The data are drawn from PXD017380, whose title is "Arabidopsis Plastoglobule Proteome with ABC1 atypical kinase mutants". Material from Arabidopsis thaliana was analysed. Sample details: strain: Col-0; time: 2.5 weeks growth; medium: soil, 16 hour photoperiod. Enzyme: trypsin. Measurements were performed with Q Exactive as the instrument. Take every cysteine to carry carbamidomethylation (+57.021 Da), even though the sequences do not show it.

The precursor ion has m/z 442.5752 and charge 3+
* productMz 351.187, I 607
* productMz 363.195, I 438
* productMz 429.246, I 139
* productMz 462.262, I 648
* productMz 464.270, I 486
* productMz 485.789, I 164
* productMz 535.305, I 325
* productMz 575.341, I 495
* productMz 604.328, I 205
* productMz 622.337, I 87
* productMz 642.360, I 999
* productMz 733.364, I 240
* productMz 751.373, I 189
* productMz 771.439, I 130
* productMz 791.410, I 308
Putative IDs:
1. VHNLASEIVDTK - 90%
Formula: C57H96N16O20; Calculated mass: 1324.6987 Da; Precursor mass error: +3.8 ppm; Precursor neutral mass: 1324.704 Da
Fragment assignments: y4+ (462.262) | b3+ (351.187) | y5+ (575.341) | b4+ (464.270) | y3+ (363.195) | b5+ (535.305) | y7+ (791.410) | b7-H2O+ (733.364) | b6-H2O+ (604.328) | b7+ (751.373) | b6+ (622.337)